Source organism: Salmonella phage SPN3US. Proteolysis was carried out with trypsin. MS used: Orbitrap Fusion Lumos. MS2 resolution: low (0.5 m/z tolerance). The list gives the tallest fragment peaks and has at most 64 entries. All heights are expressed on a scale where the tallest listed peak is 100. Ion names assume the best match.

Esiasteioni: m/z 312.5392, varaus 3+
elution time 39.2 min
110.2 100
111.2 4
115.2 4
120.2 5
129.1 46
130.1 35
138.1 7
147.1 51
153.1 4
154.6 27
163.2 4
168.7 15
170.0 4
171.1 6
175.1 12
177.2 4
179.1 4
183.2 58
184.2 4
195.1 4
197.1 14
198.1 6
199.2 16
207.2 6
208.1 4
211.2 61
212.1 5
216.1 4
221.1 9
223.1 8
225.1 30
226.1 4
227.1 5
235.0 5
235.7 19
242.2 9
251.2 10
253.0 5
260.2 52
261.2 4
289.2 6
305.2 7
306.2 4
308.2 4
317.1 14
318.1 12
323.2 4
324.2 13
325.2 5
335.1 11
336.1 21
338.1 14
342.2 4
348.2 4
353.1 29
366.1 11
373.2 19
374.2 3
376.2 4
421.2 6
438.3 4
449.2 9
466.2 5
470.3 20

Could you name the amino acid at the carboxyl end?
K, lysine.

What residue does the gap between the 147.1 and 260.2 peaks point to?
A difference of 113.1 is observed; it matches leucine or isoleucine (L/I), residue mass 113.1.

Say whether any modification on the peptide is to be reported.
The answer is no.

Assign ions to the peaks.
110.2 → imm. H
129.1 → y1-H2O
147.1 → y1
216.1 → b2
235.7 → y4(2+)
260.2 → y2
335.1 → b3-H2O
336.1 → b3-NH3
353.1 → b3
373.2 → y3
374.2 → y3 iso1
466.2 → b4
470.3 → y4

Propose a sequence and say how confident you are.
{"KSHLPLLK": "high, 99%"}